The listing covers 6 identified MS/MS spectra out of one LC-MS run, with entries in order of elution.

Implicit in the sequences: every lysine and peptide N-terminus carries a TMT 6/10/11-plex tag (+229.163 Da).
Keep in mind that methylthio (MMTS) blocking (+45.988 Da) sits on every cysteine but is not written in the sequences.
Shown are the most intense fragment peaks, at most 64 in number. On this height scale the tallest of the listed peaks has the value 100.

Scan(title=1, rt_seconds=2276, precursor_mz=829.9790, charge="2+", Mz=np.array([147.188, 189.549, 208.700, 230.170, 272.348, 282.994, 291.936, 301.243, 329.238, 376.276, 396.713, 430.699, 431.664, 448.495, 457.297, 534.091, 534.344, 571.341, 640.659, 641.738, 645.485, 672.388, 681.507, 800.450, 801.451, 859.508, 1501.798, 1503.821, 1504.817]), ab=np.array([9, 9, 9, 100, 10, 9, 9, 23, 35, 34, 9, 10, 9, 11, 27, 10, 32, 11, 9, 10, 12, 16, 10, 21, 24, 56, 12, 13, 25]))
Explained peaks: tag ion = 230.170 | a1 = 301.243 | b1 = 329.238 | y1 = 376.276 | b2 = 457.297 | y3 = 534.344 | b3 = 571.341 | b4 = 672.388 | b5 = 800.450 | y6 = 859.508
Possible peptides:
* VQNTQPVESAK: 0.99

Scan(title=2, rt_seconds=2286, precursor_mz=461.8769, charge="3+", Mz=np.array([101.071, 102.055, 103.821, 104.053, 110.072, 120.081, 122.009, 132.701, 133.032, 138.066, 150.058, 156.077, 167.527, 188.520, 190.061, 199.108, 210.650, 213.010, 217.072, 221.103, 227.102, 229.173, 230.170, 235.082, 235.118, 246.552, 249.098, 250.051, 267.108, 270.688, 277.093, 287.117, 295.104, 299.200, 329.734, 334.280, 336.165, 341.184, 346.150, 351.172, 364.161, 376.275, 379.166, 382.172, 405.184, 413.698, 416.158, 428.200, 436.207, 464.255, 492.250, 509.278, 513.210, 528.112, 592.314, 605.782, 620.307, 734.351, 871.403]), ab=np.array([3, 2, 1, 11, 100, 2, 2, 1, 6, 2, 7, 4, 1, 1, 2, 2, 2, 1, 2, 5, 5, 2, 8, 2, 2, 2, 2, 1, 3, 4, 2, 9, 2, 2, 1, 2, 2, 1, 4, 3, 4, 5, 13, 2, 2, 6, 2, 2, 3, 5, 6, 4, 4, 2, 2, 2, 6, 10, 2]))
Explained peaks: Imm-Q = 101.071 | Imm-E = 102.055 | Imm-M = 104.053 | Imm-H = 110.072 | y1 = 150.058 | internal PE-CO = 199.108 | internal PE = 227.102 | tag ion = 230.170 | internal HP = 235.118 | internal EH-H2O = 249.098 | internal EH = 267.108 | y2 = 287.117 | internal HPE-H2O = 346.150 | a1 = 351.172 | internal HPE = 364.161 | b1 = 379.166 | y3 = 416.158 | b5 2+ = 436.207 | a2 = 464.255 | b2 = 492.250 | y4 = 513.210 | a3 = 592.314 | b3 = 620.307 | b4 = 734.351 | b5 = 871.403
Possible peptides:
* CLQNHPEHM: 0.99

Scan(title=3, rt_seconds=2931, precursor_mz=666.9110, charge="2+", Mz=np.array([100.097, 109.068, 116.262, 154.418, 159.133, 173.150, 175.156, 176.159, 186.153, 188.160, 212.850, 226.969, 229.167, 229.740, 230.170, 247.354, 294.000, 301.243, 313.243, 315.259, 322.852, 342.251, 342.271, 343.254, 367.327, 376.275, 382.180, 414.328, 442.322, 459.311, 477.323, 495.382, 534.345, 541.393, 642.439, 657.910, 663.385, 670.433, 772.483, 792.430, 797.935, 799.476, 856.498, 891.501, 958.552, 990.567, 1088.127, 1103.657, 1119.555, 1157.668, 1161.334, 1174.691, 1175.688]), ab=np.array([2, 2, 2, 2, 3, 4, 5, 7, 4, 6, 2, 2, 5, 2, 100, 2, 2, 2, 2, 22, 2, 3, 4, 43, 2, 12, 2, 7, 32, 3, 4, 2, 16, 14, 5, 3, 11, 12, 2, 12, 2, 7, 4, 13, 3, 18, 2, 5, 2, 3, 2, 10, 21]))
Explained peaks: tag ion = 230.170 | a1 = 315.259 | b1 = 343.254 | y1 = 376.275 | a2 = 414.328 | b2 = 442.322 | y2-H2O = 459.311 | y2 = 477.323 | y3 = 534.345 | b3 = 541.393 | a4 = 642.439 | parent-H2O 2+ = 657.910 | y4 = 663.385 | b4 = 670.433 | y5 = 792.430 | b5 = 799.476 | b6 = 856.498 | y6 = 891.501 | y7 = 990.567
Possible peptides:
* IVVEEGTK: 0.99

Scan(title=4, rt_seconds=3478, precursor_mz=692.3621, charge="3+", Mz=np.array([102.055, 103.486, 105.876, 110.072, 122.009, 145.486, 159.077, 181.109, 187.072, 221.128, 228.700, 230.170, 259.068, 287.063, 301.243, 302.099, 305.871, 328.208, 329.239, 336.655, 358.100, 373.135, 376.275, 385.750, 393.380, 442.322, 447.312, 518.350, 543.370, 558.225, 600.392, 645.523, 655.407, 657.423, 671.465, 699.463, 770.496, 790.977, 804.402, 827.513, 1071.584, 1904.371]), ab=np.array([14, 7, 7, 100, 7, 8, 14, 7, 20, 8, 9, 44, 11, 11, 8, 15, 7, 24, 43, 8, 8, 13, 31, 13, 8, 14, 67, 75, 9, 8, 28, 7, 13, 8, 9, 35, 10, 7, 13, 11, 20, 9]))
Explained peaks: Imm-E = 102.055 | Imm-H = 110.072 | internal TG = 159.077 | internal GE = 187.072 | tag ion = 230.170 | internal CH-CO = 259.068 | internal CH = 287.063 | a1 = 301.243 | internal GED = 302.099 | y4 2+ = 328.208 | b1 = 329.239 | internal CHA = 358.100 | internal AGED = 373.135 | y1 = 376.275 | b2 = 442.322 | y2 = 447.312 | y3 = 518.350 | b3 = 543.370 | b4 = 600.392 | y4 = 655.407 | a5 = 671.465 | b5 = 699.463 | b6 = 770.496 | y5 = 804.402 | b7 = 827.513 | b9 = 1071.584
Possible peptides:
* VLTGVAGEDAECHAAK: 0.99

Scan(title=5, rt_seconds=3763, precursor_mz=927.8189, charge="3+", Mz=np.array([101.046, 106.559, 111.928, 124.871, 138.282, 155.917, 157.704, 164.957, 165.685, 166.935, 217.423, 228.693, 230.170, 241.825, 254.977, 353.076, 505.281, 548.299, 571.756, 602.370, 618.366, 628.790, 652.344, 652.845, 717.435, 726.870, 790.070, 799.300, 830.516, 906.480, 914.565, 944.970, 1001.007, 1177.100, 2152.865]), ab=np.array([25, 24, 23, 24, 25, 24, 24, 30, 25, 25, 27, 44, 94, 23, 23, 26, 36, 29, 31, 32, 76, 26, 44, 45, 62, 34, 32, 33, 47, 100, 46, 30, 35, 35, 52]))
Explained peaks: tag ion = 230.170 | b3 = 505.281 | y3 = 602.370 | b4 = 618.366 | y10 2+ = 652.344 | y10 2+ isotope = 652.845 | b5 = 717.435 | b6 = 830.516 | parent-CH4SO 3+ = 906.480
Possible peptides:
* STSIVIM[Oxidation]LTDGDANSGESRPEK: 0.90

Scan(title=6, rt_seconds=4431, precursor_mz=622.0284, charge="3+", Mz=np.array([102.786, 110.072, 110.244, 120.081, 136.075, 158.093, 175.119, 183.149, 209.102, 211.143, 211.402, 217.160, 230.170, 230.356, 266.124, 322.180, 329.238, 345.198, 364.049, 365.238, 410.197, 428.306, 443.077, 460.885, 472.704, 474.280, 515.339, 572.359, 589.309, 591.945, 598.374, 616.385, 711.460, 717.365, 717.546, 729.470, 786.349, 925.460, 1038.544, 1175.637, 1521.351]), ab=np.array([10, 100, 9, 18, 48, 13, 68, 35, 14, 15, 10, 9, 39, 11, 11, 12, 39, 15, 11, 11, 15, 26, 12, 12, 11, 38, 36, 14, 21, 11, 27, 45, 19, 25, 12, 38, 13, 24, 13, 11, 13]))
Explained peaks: Imm-H = 110.072 | y1-NH3 = 158.093 | y1 = 175.119 | internal LP-CO = 183.149 | internal AH = 209.102 | internal LP = 211.143 | tag ion = 230.170 | internal HQ = 266.124 | b1 = 329.238 | b2 = 428.306 | y3 = 474.280 | b3 = 515.339 | y4 = 589.309 | b4-H2O = 598.374 | b4 = 616.385 | b5-H2O = 711.460 | y5 = 717.365 | b5 = 729.470 | y7 = 925.460 | y8 = 1038.544
Possible peptides:
* VVSTLPIAHQDWLR: 0.99

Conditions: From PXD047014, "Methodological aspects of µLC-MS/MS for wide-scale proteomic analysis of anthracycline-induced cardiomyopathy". Organism of origin: Oryctolagus cuniculus. LV myocardium lysed in SDC/urea, TCEP/MMTS, acetone precipitation, Lys-C/trypsin digestion, TMT 10-plex labelling and pooling, high-pH reversed-phase fractionation, microflow (HALO C18, 1 mm) or nanoflow LC on Q Exactive Plus, positive mode MS2. The sample: strain: New Zealand White; material: left ventricular myocardium; tmt channels: daunorubicin-treated and saline control, 3 animals each. Protease used: trypsin. Note that fragmentation was by HCD.